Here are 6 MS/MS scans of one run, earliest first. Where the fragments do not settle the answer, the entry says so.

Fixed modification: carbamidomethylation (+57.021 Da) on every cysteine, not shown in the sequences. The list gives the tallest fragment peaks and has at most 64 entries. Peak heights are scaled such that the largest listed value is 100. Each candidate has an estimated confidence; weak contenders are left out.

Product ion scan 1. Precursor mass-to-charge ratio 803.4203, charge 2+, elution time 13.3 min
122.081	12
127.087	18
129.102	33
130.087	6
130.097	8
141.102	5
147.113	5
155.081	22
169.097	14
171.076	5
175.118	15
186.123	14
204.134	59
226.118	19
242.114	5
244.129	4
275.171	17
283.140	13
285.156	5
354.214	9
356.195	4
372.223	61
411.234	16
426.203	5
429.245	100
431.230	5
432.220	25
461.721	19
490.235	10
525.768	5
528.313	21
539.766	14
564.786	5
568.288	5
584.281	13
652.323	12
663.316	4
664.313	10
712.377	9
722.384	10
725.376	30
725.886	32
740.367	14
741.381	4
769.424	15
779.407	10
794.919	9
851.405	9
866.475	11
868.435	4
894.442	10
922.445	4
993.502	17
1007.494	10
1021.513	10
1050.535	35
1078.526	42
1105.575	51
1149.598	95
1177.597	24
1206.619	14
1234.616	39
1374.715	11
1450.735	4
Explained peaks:
- 147.113: y1+ +K
- 204.134: y2+ +G
- 275.171: y3+ +A
- 372.223: y4+ +P
- 429.245: y5+ +G
- 528.313: y6+ +V
- 769.424: y9+ +P[Oxidation]GA
- 866.475: y10+ +P
- 740.367: b8+
- 1007.494: b11+ +PP[Oxidation]G
- 1078.526: b12+ +A
- 539.766: b12++
- 1177.597: b13+ +V
- 1234.616: b14+ +G
- 129.102: y1-H2O+
- 130.087: y1-NH3+
- 186.123: y2-H2O+
- 354.214: y4-H2O+
- 712.377: a8+
- 1050.535: a12+
- 1149.598: a13+
- 1206.619: a14+
- 226.118: GPA internal
- 242.114: P[Oxidation]GA internal
- 283.140: GPAG internal
- 285.156: GAVG internal
Match: AGERGVP[Oxidation]GPP[Oxidation]GAVGPAGK
P(correct): 0.45
Measured neutral mass: 1604.826 Da

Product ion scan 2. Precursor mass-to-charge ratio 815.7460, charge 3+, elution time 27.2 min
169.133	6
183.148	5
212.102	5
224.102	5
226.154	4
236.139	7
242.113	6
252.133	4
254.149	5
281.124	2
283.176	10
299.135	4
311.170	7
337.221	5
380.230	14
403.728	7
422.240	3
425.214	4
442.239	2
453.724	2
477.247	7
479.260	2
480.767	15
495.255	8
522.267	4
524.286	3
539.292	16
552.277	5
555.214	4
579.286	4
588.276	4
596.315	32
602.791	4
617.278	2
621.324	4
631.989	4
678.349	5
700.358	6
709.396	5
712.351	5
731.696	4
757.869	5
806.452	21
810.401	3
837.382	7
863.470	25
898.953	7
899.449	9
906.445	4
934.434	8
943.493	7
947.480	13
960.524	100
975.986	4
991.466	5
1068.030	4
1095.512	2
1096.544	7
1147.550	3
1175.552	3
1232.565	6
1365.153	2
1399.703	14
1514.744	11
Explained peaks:
- 442.239: y4+
- 539.292: y5+ +P
- 596.315: y6+ +G
- 709.396: y7+ +I
- 806.452: y8+ +P
- 403.728: y8++
- 863.470: y9+ +G
- 960.524: y10+ +P
- 480.767: y10++
- 621.324: y13++ +SGH
- 1399.703: y15+ +GT
- 700.358: y15++
- 1514.744: y16+ +D
- 757.869: y16++
- 898.953: y19++ +PGK
- 947.480: y20++ +P
- 975.986: y21++ +G
- 1068.030: y23++ +PS
- 1096.544: y24++ +G
- 254.149: b3+ +GPV
- 311.170: b4+ +G
- 495.255: b6+ +PS
- 552.277: b7+ +G
- 425.214: y4-NH3+
- 522.267: y5-NH3+
- 579.286: y6-NH3+
- 943.493: y10-NH3+
- 236.139: b3-H2O+
- 477.247: b6-H2O+
- 226.154: a3+
- 283.176: a4+
- 224.102: GPS-H2O internal
- 242.113: GPS internal
- 252.133: GPP internal
- 299.135: GPSG internal
- 380.230: PPGK internal
- 422.240: PGPIG internal
- 899.449: y19++ M+1
Match: GPVGPSGPPGKDGTSGHPGPIGPP[Oxidation]GPR
P(correct): 0.65
Measured neutral mass: 2444.216 Da

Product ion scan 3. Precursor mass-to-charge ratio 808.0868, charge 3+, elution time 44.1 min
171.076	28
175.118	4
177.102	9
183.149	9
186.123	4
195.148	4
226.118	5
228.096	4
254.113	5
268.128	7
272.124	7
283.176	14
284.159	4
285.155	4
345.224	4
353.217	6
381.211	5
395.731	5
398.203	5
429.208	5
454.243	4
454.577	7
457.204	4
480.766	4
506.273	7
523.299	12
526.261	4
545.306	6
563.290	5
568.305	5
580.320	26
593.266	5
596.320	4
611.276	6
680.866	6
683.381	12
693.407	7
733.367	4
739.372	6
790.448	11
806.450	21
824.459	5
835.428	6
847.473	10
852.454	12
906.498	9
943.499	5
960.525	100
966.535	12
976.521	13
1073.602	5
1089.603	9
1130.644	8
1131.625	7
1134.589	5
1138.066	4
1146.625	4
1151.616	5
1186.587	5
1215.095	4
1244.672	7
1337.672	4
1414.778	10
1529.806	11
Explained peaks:
- 175.118: y1+ +R
- 523.299: y5+
- 580.320: y6+ +G
- 693.407: y7+ +I
- 790.448: y8+ +P
- 395.731: y8++
- 847.473: y9+ +G
- 960.525: y10+ +P[Oxidation]
- 480.766: y10++
- 1073.602: y11+ +L
- 1244.672: y13+ +NG
- 1414.778: y15+ +GL
- 1529.806: y16+ +D
- 906.498: y19++ +PGK
- 1134.589: y25++
- 268.128: b3+ +GPP[Oxidation]
- 611.276: b8+
- 506.273: y5-NH3+
- 563.290: y6-NH3+
- 943.499: y10-NH3+
- 593.266: b8-H2O+
- 171.076: P[Oxidation]G internal
- 186.123: GK internal
- 226.118: GAP internal
- 283.176: PGK internal
- 284.159: GLP[Oxidation] internal
- 285.155: GLN internal
- 381.211: LP[Oxidation]GP internal
- 398.203: PGKD internal
- 457.204: P[Oxidation]GSAGA internal
- 568.305: PGKDGL internal
Match: GPP[Oxidation]GSAGAPGKDGLNGLP[Oxidation]GPIGPPGPR
P(correct): 0.55
Competing matches: GP[Oxidation]PGSAGAPGKDGLNGLP[Oxidation]GPIGPPGPR (confidence 0.10)
Too few site-determining ions to place the modification firmly.
Measured neutral mass: 2421.239 Da

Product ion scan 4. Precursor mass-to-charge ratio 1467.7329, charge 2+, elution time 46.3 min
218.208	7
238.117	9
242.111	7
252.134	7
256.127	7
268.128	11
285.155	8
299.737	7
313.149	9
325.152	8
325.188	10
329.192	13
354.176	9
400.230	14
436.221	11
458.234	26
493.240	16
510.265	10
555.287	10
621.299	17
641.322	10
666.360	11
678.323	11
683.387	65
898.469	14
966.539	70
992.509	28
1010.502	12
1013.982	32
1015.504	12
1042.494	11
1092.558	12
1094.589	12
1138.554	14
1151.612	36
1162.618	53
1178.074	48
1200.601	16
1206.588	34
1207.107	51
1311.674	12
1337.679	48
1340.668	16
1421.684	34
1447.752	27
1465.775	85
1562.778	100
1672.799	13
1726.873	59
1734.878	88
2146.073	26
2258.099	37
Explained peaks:
- 329.192: y3+ +GPR
- 400.230: y4+ +A
- 683.387: y7+ +P[Oxidation]GI
- 966.539: y10+ +P[Oxidation]GL
- 1094.589: y12+ +GA
- 1151.612: y13+ +G
- 1337.679: y15+ +GE
- 1465.775: y16+ +K
- 1734.878: y19+ +PGD
- 2258.099: y25+
- 1178.074: y26++ +P
- 1206.588: y27++ +G
- 1311.674: y29++ +PI
- 256.127: b3+ +GPT
- 313.149: b4+ +G
- 1015.504: b12+
- 1200.601: b14+ +GQ
- 666.360: y7-NH3+
- 1447.752: y16-H2O+
- 1562.778: y17-H2O+
- 238.117: b3-H2O+
- 285.155: a4+
- 242.111: GAP[Oxidation] internal
- 268.128: GPP[Oxidation] internal
- 325.152: GPP[Oxidation]G internal
- 325.188: GPIG internal
- 354.176: PAGQ internal
- 493.240: PP[Oxidation]GPAG internal
Match: GPTGPIGPP[Oxidation]GPAGQPGDKGEGGAP[Oxidation]GLP[Oxidation]GIAGPR
P(correct): 0.35
Measured neutral mass: 2933.451 Da

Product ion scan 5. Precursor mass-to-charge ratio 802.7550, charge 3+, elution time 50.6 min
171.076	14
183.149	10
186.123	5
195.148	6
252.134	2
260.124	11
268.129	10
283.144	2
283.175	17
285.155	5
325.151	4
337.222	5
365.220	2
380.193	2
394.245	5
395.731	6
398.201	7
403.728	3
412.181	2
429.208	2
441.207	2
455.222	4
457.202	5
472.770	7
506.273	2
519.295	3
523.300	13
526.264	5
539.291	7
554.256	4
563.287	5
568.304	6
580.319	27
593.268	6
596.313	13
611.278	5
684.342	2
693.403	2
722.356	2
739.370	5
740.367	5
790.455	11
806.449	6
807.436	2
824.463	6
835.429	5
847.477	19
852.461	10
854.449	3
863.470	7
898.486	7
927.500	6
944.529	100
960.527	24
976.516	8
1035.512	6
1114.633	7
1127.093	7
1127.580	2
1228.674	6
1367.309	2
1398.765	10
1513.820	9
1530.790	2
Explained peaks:
- 523.300: y5+
- 580.319: y6+ +G
- 693.403: y7+ +I
- 790.455: y8+ +P
- 395.731: y8++
- 847.477: y9+ +G
- 944.529: y10+ +P
- 472.770: y10++
- 1114.633: y12+ +GL
- 1228.674: y13+ +N
- 1513.820: y16+ +DGL
- 898.486: y19++ +PGK
- 171.076: b2+ +GP[Oxidation]
- 268.129: b3+ +P
- 325.151: b4+ +G
- 412.181: b5+ +S
- 611.278: b8+ +AGA
- 506.273: y5-NH3+
- 563.287: y6-NH3+
- 927.500: y10-NH3+
- 593.268: b8-H2O+
- 186.123: GK internal
- 252.134: PGP internal
- 283.175: PGK internal
- 285.155: GLN internal
- 365.220: LPGP internal
- 398.201: PGKD internal
- 441.207: PGSAGA internal
- 455.222: PGKDG internal
- 519.295: PGPIGP internal
- 568.304: PGKDGL internal
Match: GP[Oxidation]PGSAGAPGKDGLNGLPGPIGPPGPR
P(correct): 0.40
Competing matches: GPP[Oxidation]GSAGAPGKDGLNGLPGPIGPPGPR (confidence 0.20)
Too few site-determining ions to place the modification firmly.
Measured neutral mass: 2405.243 Da

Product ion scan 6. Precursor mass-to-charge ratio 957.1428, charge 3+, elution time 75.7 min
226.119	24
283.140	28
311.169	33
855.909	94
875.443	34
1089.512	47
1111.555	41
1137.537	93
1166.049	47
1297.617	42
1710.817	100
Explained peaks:
- 1111.555: y13+
- 1297.617: y15+ +GE
- 1710.817: y19+
- 855.909: y19++
- 1137.537: y26++
- 1166.049: y27++ +G
- 311.169: b4-H2O+
- 226.119: GPA internal
- 283.140: GPAG internal
Match: GLTGPIGPP[Oxidation]GPAGAP[Oxidation]GDKGESGPSGPAGPTGAR
P(correct): 0.35
Measured neutral mass: 2868.407 Da

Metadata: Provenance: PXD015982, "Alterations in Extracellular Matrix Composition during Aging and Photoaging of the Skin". The sample derives from Homo sapiens. Conditions of this sample: material: skin, inner arm (sun-protected); extract: insoluble ECM fraction (CNBr digest). Proteins were subjected to digestion with trypsin. Acquisition was done on LTQ Orbitrap Velos.